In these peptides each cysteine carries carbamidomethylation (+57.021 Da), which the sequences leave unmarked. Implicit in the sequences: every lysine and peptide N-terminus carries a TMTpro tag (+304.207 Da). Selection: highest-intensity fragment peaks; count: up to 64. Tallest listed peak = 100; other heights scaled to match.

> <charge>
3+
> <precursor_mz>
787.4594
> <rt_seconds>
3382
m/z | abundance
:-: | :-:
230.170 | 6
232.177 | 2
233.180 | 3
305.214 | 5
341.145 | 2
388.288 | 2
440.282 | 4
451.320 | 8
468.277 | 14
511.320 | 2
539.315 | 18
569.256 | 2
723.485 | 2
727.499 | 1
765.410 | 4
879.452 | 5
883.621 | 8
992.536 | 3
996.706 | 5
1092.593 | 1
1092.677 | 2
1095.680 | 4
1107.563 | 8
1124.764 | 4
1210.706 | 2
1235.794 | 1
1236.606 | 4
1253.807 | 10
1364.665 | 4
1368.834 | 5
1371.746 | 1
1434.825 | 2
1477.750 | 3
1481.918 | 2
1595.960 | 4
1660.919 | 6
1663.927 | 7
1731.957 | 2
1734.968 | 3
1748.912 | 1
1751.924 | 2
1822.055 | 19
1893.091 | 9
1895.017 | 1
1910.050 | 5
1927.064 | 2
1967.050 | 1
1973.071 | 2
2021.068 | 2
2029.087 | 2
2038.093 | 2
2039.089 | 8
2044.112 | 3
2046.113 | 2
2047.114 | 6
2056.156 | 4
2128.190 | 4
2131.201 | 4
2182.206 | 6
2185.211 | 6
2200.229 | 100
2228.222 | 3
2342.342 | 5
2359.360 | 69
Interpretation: YAPENLDEQIKK [0.99]
PTMs: only the fixed ones | Matched intensity: 36% | Cleavages seen: 10 of 11 | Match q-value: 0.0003 | Neutral mass: 2359.356 Da | Stretches of unproven order: P3-E4
Fragment assignments:
305.214: whole tag
341.145: internal PEN
440.282: a1
451.320: y1
468.277: b1
511.320: a2
539.315: b2
569.256: internal PENLD
765.410: b4
879.452: b5
883.621: y2
992.536: b6
996.706: y3
1107.563: b7
1124.764: y4
1235.794: y5-H2O
1236.606: b8
1253.807: y5
1364.665: b9
1368.834: y6
1477.750: b10
1481.918: y7
1595.960: y8
1822.055: y10
1893.091: y11
1910.050: b11

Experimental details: The sample analysed here came from Rattus norvegicus. Conditions of this sample: material: hippocampus; time: aged (70 weeks old at start); tmt mix: ethanol gavage and water gavage rats; fraction: 2. Peptides were produced with trypsin as the protease. Acquired on Q Exactive HF.